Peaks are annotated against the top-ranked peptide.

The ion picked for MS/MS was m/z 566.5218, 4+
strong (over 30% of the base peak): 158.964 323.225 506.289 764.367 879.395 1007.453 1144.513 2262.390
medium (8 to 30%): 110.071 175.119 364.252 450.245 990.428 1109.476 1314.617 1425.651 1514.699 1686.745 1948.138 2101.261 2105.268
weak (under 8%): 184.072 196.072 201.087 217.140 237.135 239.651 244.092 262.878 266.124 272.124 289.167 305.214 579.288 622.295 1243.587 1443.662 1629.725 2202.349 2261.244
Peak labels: 175.119 = y1 +R, 450.245 = y3 +FQ, 579.288 = y4 +E, 764.367 = y6 +GQ, 879.395 = y7 +D, 1007.453 = y8 +Q, 1144.513 = y9 +H, 1243.587 = y10 +V, 622.295 = y10^2+, 1314.617 = y11 +A, 1443.662 = y12 +E, 1514.699 = y13 +A, 1629.725 = y14 +D, 1686.745 = y15 +G, 506.289 = b2 +[TMTpro]-NS, 990.428 = y8-NH3, 1425.651 = y12-H2O, 201.087 = int AE, 237.135 = int VH, 244.092 = int QD, 266.124 = int HQ, 272.124 = int AEA, 110.071 = imm H, 305.214 = whole tag
Best hit: [TMTpro]-NSAGDAEAVHQDGQEFQR (confident, 99%)
Modified residues: a TMTpro tag on the N-terminus; Elemental formula: C87[13C]7H144N28[15N]2O35; Error: -0.2 ppm; Share of listed intensity explained: 56%; Source protein: E3 ubiquitin-protein ligase Praja-2 (Pja2, Q63364); Protein positions: 240-257; Taxon: Rattus norvegicus; Observed mass: 2262.058 Da; Stretches of unproven order: N1-S2, G13-Q14, F16-Q17

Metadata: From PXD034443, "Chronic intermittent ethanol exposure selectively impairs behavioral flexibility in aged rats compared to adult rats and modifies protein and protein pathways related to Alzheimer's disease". The sample is from Rattus norvegicus. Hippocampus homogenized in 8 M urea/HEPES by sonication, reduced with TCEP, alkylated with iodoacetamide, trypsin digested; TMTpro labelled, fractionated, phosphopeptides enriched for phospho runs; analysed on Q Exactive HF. Sample details: material: hippocampus; time: aged (70 weeks old at start); tmt mix: ethanol gavage and water gavage rats; fraction: 1. The proteins had been digested by trypsin. Instrument of acquisition: Q Exactive HF.